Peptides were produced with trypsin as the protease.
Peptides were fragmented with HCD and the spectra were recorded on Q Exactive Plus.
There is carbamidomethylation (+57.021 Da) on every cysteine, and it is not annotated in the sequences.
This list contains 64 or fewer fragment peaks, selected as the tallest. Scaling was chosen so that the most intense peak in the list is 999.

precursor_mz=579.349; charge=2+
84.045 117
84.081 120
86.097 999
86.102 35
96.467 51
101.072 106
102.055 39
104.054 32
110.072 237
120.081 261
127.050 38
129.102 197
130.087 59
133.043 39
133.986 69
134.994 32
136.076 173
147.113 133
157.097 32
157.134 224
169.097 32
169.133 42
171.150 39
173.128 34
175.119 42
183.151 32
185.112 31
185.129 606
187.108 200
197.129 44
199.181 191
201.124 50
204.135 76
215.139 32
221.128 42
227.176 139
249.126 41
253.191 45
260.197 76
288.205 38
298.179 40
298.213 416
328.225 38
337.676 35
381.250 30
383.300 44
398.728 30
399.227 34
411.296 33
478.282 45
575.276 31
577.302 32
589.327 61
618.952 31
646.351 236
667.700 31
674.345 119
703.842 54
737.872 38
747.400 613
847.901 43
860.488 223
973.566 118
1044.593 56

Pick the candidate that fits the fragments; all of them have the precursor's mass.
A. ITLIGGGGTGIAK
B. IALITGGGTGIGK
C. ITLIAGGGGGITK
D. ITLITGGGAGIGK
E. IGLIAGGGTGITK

The answer is B. In terms of matched b and y ions, the counts are 4 for A, 10 for B, 6 for C, 5 for D and 2 for E.

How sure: 99%
Fragment annotation:
84.08: Imm-K-NH3
86.10: Imm-L/I
129.10: y1-H2O
130.09: y1-NH3
147.11: y1
157.13: a2
185.13: b2
187.11: y2-NH3
197.13: internal-IT-H2O
199.18: internal-LI-CO
204.14: y2
215.14: internal-IT
227.18: internal-LI
298.21: b3
328.23: internal-LIT
383.30: a4
411.30: b4
478.28: y11-H2O++
589.33: y7
646.35: y8
747.40: y9
860.49: y10
973.57: y11